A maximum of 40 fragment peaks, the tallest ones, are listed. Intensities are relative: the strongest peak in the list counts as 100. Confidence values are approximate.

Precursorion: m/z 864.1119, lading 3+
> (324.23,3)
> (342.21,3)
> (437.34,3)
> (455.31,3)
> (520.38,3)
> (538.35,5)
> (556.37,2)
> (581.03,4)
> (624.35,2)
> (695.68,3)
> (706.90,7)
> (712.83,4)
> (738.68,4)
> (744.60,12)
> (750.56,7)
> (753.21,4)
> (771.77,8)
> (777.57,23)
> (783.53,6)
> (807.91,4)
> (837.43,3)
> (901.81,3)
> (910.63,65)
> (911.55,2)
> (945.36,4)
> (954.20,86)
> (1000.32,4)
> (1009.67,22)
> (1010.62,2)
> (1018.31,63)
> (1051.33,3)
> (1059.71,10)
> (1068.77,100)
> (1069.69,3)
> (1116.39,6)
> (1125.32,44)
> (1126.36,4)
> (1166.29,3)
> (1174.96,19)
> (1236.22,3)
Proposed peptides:
* EIVLTQSPTTMAASPGEKVTITC(+57.02)R (prob. 65%)
* EIVLTQSPTTMAASPGEKVTLTC(+57.02)R (prob. 25%)
The I/L forms fit the peaks equally well.
Observed mass: 2589.314 Da
Assignments (first sequence): 1068.77 (y20++) | 954.20 (y18++) | 910.63 (y17++) | 1018.31 (y19++) | 1125.32 (y21++) | 777.57 (y22-H2O+++) | 1174.96 (y22++) | 744.60 (y21-H2O+++) | 1059.71 (y20-H2O++) | 538.35 (b5-H2O) | 581.03 (y10++) | 324.23 (b3-H2O) | 342.21 (b3) | 695.68 (y13++) | 455.31 (b4) | 437.34 (b4-H2O) | 556.37 (b5) | 624.35 (y11++)

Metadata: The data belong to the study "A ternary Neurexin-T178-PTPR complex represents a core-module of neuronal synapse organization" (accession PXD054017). The study's record names Mus musculus and Rattus norvegicus. Sample conditions: material: brain membrane fraction; treatment: affinity purification with anti-GRM4; method: Orbitrap Elite, CID top10. Protease for the digest: trypsin. Fragmentation was done with CID. Low-resolution MS/MS; allow 0.5 m/z on fragment masses.